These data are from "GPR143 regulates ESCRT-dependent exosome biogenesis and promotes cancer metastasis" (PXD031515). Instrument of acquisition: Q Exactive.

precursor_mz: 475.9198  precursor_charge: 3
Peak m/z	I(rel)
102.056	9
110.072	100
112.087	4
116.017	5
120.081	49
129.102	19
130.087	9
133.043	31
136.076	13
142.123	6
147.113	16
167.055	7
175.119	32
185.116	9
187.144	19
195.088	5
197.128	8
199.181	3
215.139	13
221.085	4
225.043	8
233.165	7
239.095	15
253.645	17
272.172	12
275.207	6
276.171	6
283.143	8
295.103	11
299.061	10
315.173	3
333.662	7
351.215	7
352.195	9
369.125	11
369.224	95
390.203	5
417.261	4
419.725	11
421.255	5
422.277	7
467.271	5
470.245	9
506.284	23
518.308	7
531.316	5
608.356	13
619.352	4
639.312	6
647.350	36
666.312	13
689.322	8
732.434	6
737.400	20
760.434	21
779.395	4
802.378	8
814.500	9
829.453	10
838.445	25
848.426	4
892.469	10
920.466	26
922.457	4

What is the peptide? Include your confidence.
RLFTELC[Carbamidomethyl]HPPR - confident, 99%

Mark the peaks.
imm E (102.056) | imm H (110.072) | imm R-NH3 (112.087) | imm F (120.081) | imm C(cam) (133.043) | y1 (175.119) | y3²⁺ (185.116) | y4²⁺ (253.645) | y2 (272.172) | b5-H2O²⁺ (315.173) | y5²⁺ (333.662) | y3-H2O (351.215) | y3-NH3 (352.195) | y3 (369.224) | y6²⁺ (390.203) | b3 (417.261) | precursor-NH3³⁺ (470.245) | y4 (506.284) | b4 (518.308) | a5 (619.352) | b5 (647.350) | y5 (666.312) | a6 (732.434) | b6 (760.434) | y6 (779.395) | a7 (892.469) | b7 (920.466)

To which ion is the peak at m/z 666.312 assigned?
That peak, m/z 666.312, is y5: the last 5 residues (CHPPR), charge 1+.

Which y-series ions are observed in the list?
y1, y2, y3, y4, y5 and y6.